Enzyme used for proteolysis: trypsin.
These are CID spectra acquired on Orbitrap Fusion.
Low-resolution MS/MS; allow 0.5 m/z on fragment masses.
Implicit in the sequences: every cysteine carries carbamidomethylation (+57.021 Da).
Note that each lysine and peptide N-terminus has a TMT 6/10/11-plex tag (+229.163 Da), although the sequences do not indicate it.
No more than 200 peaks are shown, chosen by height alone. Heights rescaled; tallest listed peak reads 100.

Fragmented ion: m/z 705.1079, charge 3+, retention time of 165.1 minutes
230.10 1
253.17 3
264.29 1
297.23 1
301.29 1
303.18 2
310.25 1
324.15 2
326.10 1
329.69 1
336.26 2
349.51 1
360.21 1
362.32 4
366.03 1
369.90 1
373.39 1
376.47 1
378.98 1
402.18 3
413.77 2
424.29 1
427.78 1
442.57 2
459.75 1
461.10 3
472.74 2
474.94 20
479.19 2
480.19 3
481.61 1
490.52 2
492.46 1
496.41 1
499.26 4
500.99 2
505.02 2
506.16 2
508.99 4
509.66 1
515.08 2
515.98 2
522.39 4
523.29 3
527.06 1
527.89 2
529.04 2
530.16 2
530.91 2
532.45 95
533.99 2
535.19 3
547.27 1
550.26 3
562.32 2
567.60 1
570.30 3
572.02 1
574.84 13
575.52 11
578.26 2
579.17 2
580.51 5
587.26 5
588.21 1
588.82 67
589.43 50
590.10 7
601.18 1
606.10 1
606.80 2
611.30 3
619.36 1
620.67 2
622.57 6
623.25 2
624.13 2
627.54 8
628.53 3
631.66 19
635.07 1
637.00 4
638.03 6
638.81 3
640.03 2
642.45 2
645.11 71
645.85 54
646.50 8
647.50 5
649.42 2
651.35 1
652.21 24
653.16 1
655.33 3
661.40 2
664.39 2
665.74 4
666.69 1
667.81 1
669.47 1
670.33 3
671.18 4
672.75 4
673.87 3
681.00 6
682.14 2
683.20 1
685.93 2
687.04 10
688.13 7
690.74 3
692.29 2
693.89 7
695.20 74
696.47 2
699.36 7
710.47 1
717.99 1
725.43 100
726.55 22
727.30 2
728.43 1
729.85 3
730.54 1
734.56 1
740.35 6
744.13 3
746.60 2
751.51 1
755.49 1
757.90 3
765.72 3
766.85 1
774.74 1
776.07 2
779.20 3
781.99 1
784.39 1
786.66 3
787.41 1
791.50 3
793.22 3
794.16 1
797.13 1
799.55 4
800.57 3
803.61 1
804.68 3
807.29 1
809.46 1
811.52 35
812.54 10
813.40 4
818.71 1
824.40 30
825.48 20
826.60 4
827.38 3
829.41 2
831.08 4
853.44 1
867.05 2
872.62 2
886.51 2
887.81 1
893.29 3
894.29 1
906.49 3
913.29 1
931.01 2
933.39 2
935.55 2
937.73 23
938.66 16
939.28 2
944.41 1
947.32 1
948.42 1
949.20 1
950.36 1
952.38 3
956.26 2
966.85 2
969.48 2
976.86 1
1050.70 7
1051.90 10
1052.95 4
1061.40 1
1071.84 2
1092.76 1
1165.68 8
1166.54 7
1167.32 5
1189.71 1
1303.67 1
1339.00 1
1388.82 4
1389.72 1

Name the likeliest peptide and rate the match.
{"VLGQLAHDLLVPLLVQR": 0.99}

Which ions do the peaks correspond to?
mz,ion
725.43,y6
532.45,b8++
695.20,b11++
645.11,b10++
588.82,b9++
811.52,b6
824.40,y7
652.21,y11++
937.73,y8
726.55,y6 M+1
825.48,y7 M+1
474.94,b7++
938.66,y8 M+1
574.84,y10-NH3++ or y10-H2O++
812.54,b6 M+1
627.54,b4
1165.68,y10
1050.70,y9
740.35,b5
499.26,b3
1388.82,b11
402.18,y3
1389.72,b11 M+1

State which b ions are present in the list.
b3, b4, b5, b6, b7, b8, b9, b10 and b11.

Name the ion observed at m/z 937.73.
That's y8 at m/z 937.73, in other words the last 8 residues (LVPLLVQR), charge 1+.

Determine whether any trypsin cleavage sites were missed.
No missed cleavages.

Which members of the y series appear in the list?
y3, y6, y7, y8, y9, y10 and y11.